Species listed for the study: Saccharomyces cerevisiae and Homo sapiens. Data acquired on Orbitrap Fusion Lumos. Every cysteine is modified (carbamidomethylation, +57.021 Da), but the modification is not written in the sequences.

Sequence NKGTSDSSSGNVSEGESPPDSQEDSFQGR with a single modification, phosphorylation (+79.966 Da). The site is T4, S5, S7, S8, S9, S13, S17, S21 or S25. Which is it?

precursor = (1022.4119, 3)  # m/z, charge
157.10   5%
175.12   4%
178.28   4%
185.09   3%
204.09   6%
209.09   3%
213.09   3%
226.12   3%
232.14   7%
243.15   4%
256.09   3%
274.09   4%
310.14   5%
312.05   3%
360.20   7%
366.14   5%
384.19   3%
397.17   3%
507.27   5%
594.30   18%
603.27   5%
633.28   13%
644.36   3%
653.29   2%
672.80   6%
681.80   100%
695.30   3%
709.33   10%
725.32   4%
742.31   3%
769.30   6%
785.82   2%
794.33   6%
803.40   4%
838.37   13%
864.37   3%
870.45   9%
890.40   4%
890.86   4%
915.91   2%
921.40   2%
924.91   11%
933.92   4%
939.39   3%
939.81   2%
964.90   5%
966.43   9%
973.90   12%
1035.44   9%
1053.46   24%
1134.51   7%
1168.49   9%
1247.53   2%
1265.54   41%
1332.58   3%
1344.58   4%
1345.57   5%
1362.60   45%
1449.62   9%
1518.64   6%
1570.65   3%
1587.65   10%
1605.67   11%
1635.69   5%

Site assignment: S13 (NKGTSDSSSGNVS[Phospho]EGESPPDSQEDSFQGR). Supporting ion data: b9 at 864.37, b10 at 921.40 and b12 at 1134.51. Fit: S13, not S9. The assignment to S13 agrees with y13(2+) at 725.32, y13 at 1449.62 and y15 at 1635.69, while the assignment to S17 does not. A modification at S13 accounts for b9 at 864.37, b10 at 921.40 and b12 at 1134.51, whereas one at S8 does not.

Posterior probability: 99%
Ions assigned: 175.12: y1 | 232.14: y2 | 360.20: y3 | 507.27: y4 | 594.30: y5 | 709.33: y6 | 838.37: y7 | 966.43: y8 | 1053.46: y9 | 1168.49: y10 | 1265.54: y11 | 633.28: y11(2+) | 1362.60: y12 | 681.80: y12(2+) | 1449.62: y13 | 725.32: y13(2+) | 1635.69: y15 | 243.15: b2 | 603.27: b6 | 864.37: b9 | 921.40: b10 | 1035.44: b11 | 1134.51: b12 | 1247.53: y11-H2O | 1344.58: y12-H2O | 1345.57: y12-NH3 | 672.80: y12-H2O(2+) | 226.12: b2-NH3 | 384.19: b4-NH3 | 1332.58: b14-H3PO4 | 695.30: b15-H3PO4(2+) | 1518.64: b16-H3PO4 | 1605.67: b17-H3PO4 | 157.10: internal SP-CO | 185.09: internal SP | 213.09: internal PD | 310.14: internal PPD | 397.17: internal SPPD